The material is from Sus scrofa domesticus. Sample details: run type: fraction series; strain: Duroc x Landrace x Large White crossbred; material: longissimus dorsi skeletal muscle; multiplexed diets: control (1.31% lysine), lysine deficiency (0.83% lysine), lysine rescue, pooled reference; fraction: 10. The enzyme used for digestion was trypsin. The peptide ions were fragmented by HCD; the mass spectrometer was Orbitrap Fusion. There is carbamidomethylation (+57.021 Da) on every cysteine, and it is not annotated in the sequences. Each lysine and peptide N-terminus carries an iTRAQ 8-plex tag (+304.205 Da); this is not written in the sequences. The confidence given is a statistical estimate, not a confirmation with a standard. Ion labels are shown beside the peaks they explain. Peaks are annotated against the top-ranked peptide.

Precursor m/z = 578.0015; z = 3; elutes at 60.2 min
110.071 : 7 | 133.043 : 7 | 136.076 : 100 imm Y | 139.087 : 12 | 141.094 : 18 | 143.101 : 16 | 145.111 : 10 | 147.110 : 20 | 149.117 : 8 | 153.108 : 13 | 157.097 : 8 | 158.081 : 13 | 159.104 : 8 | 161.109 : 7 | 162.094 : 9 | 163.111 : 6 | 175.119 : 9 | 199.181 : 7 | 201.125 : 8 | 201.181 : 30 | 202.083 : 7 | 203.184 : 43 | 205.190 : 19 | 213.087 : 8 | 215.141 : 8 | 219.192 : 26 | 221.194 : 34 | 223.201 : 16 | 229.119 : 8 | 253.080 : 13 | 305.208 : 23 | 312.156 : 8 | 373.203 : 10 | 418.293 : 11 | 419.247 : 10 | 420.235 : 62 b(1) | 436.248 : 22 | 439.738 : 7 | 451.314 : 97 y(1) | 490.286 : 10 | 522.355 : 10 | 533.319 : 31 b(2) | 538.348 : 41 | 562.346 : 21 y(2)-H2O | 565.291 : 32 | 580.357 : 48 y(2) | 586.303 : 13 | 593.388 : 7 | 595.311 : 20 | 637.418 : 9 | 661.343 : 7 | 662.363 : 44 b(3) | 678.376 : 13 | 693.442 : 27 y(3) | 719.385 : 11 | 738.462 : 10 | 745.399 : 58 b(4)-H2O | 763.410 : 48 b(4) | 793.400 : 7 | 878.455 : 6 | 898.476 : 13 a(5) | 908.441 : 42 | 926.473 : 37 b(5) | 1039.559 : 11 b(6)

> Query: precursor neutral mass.
1730.983 Da, found by subtracting 1.00728 from the m/z and multiplying the difference by 3.

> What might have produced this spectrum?
#1 DIETYLLEK [0.99]